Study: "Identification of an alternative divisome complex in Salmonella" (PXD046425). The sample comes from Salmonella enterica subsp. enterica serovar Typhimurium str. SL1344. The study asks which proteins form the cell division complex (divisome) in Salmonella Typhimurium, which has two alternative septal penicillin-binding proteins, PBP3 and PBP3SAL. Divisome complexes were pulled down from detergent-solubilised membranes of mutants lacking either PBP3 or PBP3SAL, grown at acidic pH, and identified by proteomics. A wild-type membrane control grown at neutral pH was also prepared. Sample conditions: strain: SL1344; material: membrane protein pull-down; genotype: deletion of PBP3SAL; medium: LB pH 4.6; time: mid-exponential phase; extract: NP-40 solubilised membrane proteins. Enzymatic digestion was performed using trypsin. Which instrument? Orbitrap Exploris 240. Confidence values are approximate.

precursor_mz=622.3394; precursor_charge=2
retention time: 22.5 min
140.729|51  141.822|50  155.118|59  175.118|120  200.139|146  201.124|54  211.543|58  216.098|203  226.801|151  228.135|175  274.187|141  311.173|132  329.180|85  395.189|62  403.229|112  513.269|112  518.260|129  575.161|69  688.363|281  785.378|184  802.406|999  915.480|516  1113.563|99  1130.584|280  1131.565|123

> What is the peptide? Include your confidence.
ISQINGIDEVR, probability 0.99

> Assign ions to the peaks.
802.41  y7+
915.48  y8+
688.36  y6+
1130.58  y10+
216.10  int. SQ
785.38  y7-NH3+
228.14  int. IN
200.14  int. IN-CO
274.19  y2+
311.17  b3-H2O+
518.26  y4+
175.12  y1+
513.27  y9-H2O++
403.23  y3+
1113.56  y10-NH3+
329.18  b3+
201.12  b2+

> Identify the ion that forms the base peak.
m/z 802.406 is y7+: the last 7 residues (NGIDEVR), charge 1+.